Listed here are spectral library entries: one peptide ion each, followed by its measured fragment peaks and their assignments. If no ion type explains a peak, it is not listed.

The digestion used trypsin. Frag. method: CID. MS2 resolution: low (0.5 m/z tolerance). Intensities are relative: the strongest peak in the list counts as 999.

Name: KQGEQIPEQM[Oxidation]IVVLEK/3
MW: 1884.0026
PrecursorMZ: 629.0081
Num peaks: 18
258.2 81 y2-H2O
276.3 102 y2
389.3 155 y3
488.4 288 y4
489.3 102 y4+i
658.0 103 y11(2+)
667.4 94 b6-NH3
684.4 999 b6
685.4 465 b6+i
699.6 111 b12(2+)
700.5 210 y6
749.1 101 b13(2+)
805.7 79 b14(2+)
847.5 152 y7
848.5 82 y7+i
910.4 125 b8
975.6 112 y8
1201.7 111 y10
How sure: 99%

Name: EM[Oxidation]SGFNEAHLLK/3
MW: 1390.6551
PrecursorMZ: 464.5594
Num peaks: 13
255.7 21 y4(2+)
259.1 104 b2-H2O
291.4 38 y5(2+)
373.4 40 y3
374.3 11 y3+i
486.2 127 y8(2+)
510.4 53 y4
511.4 15 y4+i
514.9 362 y9(2+)
549.5 158 y10-H2O(2+)
558.4 999 y10(2+)
581.4 72 y5
582.4 30 y5+i
How sure: 99%

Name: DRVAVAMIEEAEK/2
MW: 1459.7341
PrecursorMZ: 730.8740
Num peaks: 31
258.2 181 y2-H2O
276.3 152 y2
347.3 404 y3
414.4 122 a4
442.3 136 b4
458.3 281 y4-H2O
476.3 448 y4
513.3 226 a5
541.4 319 b5
584.4 290 a6 or b11-H2O(2+)
587.3 430 y5-H2O
605.3 422 y5
743.5 717 b7
744.4 270 b7+i
849.5 292 y7
856.6 895 b8
857.5 336 b8+i
920.5 447 y8
921.5 120 y8+i
985.6 988 b9
986.6 567 b9+i
1090.7 126 y10
1096.6 188 b10-H2O
1114.6 688 b10
1115.6 405 b10+i
1185.6 616 b11
1186.7 332 b11+i
1189.7 187 y11
1190.8 135 y11+i
1314.7 999 b12
1315.7 733 b12+i
How sure: 99%

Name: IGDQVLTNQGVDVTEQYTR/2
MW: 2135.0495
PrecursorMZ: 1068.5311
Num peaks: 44
439.4 93 y3
485.4 64 a5
496.2 62 b5-NH3
513.3 141 b5
567.2 214 y4
568.3 78 y4+i
608.4 74 b6-H2O
626.3 130 b6
696.3 255 y5
697.4 102 y5+i
709.4 111 b7-H2O
779.3 77 y6-H2O
797.4 699 y6
798.4 284 y6+i
824.4 90 b8-NH3
841.4 66 b8
896.4 584 y7
897.4 225 y7+i
994.5 64 y8-NH3
1108.5 77 b11-NH3
1110.5 177 y9
1111.6 102 y9+i
1125.7 127 b11
1126.7 59 b11+i
1149.6 71 y10-H2O
1167.5 999 y10
1168.6 613 y10+i
1240.6 101 b12
1241.6 96 b12+i
1278.6 224 y11-NH3
1279.5 82 y11-NH3+i
1295.6 306 y11
1296.6 155 y11+i
1339.7 96 b13
1340.7 84 b13+i
1409.6 575 y12
1410.7 326 y12+i
1493.7 64 y13-NH3
1494.7 68 y13-NH3+i
1510.7 742 y13
1511.8 475 y13+i
1606.7 108 y14-NH3
1623.8 516 y14
1624.8 256 y14+i
How sure: 99%

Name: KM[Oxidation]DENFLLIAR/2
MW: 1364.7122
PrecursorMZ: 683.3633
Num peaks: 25
246.2 214 y2
359.4 280 y3
472.4 489 y4
473.4 102 y4+i
503.3 52 b4-NH3
546.0 82 y9(2+)
732.6 426 y6
733.6 154 y6+i
846.6 706 y7
847.6 313 y7+i
894.6 97 b7
895.5 52 b7+i
957.6 65 y8-H2O
958.6 83 y8-NH3
975.6 582 y8
976.7 249 y8+i
1007.5 91 b8
1090.6 999 y9
1091.7 517 y9+i
1120.5 104 b9
1121.7 47 b9+i
1173.7 996 b10-H2O
1174.7 562 b10-H2O+i
1237.7 510 y10
1238.7 321 y10+i
How sure: 99%